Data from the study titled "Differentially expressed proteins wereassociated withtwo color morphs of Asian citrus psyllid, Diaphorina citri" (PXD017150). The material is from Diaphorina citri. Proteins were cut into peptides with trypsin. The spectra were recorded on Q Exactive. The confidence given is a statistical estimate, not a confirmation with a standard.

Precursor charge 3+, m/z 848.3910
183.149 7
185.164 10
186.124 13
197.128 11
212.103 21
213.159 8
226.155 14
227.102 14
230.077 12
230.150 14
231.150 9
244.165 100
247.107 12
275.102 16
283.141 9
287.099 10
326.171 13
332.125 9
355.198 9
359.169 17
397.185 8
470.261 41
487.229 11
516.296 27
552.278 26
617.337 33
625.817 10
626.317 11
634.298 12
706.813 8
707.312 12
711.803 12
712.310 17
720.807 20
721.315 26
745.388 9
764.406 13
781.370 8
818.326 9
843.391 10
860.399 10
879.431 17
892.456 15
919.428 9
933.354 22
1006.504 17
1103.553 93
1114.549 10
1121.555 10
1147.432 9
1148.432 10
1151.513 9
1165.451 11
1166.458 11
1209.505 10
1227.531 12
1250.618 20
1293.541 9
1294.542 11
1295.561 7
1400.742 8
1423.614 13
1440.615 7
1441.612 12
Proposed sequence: [Gln->pyro-Glu]-QYGGDGKEDMTKFPNFQFPEPK - 99%
Chemical formula: C116H163N27O36S | Precursor error: +1.5 ppm | Matched intensity: 74% | Bond coverage: 13 of 21 | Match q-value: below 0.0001 | Protein: ATP synthase-coupling factor 6, mitochondrial (LOC103507338, A0A1S3CXW6) | Protein's organism: Diaphorina citri | Precursor neutral mass: 2542.151 Da | Order not shown by the fragments: Q1-Y2, G4-E8, M10-T11, P19-E20, P21-K22
Assigned peaks:
186.124 → int GK
212.103 → int PN
226.155 → y2-H2O
227.102 → int PE
230.077 → int GGD
230.150 → int TK
244.165 → y2
247.107 → a2
275.102 → b2
287.099 → int GGDG
332.125 → b3
355.198 → y3-H2O
359.169 → int FPN
470.261 → y4
487.229 → int PNFQ
552.278 → y9²⁺
617.337 → y5
625.817 → y10²⁺
626.317 → y10²⁺ M+1
634.298 → int PNFQF
711.803 → b13-H2O²⁺
712.310 → b13-H2O²⁺ M+1
720.807 → b13²⁺
721.315 → b13²⁺ M+1
745.388 → y6
818.326 → b8
892.456 → y7
919.428 → y15-NH3²⁺
933.354 → b9
1006.504 → y8
1103.553 → y9
1147.432 → b11-H2O
1148.432 → b11-NH3
1165.451 → b11
1166.458 → b11 M+1
1250.618 → y10
1293.541 → b12
1294.542 → b12 M+1
1440.615 → b13
1441.612 → b13 M+1